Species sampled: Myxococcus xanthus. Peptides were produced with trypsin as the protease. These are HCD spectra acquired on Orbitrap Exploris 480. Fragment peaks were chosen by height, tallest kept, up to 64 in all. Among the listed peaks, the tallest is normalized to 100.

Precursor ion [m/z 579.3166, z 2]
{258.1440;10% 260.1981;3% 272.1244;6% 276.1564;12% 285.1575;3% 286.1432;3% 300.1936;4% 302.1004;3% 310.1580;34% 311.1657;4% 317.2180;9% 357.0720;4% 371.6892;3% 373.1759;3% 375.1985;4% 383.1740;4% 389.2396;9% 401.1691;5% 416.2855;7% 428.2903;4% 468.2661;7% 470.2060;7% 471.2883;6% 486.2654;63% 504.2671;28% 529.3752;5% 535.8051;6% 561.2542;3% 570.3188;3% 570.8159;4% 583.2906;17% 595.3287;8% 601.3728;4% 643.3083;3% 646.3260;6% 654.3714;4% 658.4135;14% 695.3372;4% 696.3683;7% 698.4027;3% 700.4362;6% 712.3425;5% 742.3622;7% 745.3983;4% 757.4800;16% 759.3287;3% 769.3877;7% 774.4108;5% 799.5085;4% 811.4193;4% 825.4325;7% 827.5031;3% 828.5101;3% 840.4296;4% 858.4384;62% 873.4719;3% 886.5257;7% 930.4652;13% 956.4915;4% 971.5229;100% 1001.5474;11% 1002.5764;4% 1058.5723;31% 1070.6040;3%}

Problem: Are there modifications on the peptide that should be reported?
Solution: Yes. Modification(s): biotinylation on K4.

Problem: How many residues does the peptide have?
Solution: It has 8 residues.

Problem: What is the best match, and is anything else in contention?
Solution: SVLK[Biotin]DIEK
Chance of being right: 90%
Competing matches: none

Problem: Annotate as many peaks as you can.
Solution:
  258.1440 y2-H2O
  276.1564 y2
  300.1936 b3
  389.2396 y3
  468.2661 internal LK[Biotin]
  470.2060 internal K[Biotin]D
  486.2654 y6²⁺
  504.2671 y4
  535.8051 y7²⁺
  570.3188 p-H2O²⁺
  570.8159 p-H2O²⁺ M+1
  583.2906 internal LK[Biotin]D
  654.3714 b4
  769.3877 b5
  840.4296 y5-H2O
  858.4384 y5
  971.5229 y6
  1070.6040 y7

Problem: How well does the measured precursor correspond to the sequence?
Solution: Theoretical m/z = 579.3154, thus error = +2.1 ppm.